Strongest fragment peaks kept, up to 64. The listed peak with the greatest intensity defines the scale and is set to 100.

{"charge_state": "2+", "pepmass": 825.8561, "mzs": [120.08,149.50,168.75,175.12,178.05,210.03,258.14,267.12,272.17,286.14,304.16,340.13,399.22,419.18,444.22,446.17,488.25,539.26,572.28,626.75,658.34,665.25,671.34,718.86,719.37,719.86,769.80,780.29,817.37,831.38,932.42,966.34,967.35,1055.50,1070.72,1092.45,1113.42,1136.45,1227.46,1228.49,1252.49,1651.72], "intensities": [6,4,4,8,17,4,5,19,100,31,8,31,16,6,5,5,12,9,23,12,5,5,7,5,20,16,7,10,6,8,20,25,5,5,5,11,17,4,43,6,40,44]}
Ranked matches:
  ADVIC[+57.0215]C[+57.0215]TC[+57.0215]VGAGDPR - very high, 99%
Modified residues: carbamidomethylation on C5, carbamidomethylation on C6 and carbamidomethylation on C8
Elemental formula: C64H107N21O24S3
Matched intensity: 45%
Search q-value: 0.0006
Protein: Regulator of nonsense transcripts 1 (UPF1, Q92900)
Protein positions: 621-635
Protein's organism: Homo sapiens
Precursor neutral mass: 1649.698 Da
Specificity: one end was not made by the enzyme
Residues the ladder does not order: A1-V3, G12-D13
Peak annotations: 175.12 y1; 258.14 a3; 272.17 y2; 286.14 b3; 399.22 b4; 444.22 y4; 572.28 y6; 626.75 y11(2+); 671.34 y7; 831.38 y8; 932.42 y9; 1092.45 y10; 1136.45 b10; 1252.49 y11

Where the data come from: The sample material stems from Homo sapiens. The sample: strain: HEK293T; material: cell lysate immunoprecipitate; genotype: overexpression of tagged ZMYND8, ubiquitin and SPOP. The peptides come from proteins digested with trypsin. Spectra from LTQ Orbitrap Elite. These are deconvoluted peaks, so an ion of higher charge, the precursor included, can appear at its 1+ m/z.